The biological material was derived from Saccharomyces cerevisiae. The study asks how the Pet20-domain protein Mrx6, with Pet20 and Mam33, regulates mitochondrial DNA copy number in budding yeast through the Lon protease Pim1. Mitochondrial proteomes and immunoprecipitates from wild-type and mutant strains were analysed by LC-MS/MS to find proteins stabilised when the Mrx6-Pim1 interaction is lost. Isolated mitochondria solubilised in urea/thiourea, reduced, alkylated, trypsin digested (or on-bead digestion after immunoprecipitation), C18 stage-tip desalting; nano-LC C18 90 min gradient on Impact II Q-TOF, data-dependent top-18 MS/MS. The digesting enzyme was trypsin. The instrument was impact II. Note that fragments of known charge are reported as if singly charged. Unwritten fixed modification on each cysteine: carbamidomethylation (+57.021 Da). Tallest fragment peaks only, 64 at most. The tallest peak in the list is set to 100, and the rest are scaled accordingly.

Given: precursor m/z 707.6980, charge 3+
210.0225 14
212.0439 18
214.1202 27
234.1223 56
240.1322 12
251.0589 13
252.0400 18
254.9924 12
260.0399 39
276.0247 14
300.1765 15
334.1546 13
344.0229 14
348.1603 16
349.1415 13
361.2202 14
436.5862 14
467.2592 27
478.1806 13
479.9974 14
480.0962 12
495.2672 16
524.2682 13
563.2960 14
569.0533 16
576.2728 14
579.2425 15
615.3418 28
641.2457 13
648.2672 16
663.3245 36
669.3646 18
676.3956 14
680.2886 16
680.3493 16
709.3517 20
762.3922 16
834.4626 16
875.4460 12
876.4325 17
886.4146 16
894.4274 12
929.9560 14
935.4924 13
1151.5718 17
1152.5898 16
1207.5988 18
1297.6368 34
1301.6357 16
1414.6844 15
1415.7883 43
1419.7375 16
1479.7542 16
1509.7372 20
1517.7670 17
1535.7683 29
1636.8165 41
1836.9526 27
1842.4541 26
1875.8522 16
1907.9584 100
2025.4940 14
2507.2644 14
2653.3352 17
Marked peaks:
b2 214.1202
b5-H2O 467.2592
y5 663.3245
b13++ 680.3493
y6 762.3922
y15++ 875.4460
y13-H2O 1517.7670
y13 1535.7683
y14 1636.8165
y16 1836.9526
y17 1907.9584
Peptide call: NVASLTGTKDLQMVNITCR (0.90)
Chemical formula: C87H153N27O30S2
Calculated monoisotopic mass: 2120.0718 Da
Error: +0.2 ppm
Intensity explained: 27%
Cleavages seen: 7 of 18
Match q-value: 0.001
Protein match: Prohibitin-2 (PHB2, P50085)
Species: Saccharomyces cerevisiae
Observed mass: 2120.072 Da
Order taken from the database: N1-V2, G7-M13, N15-R19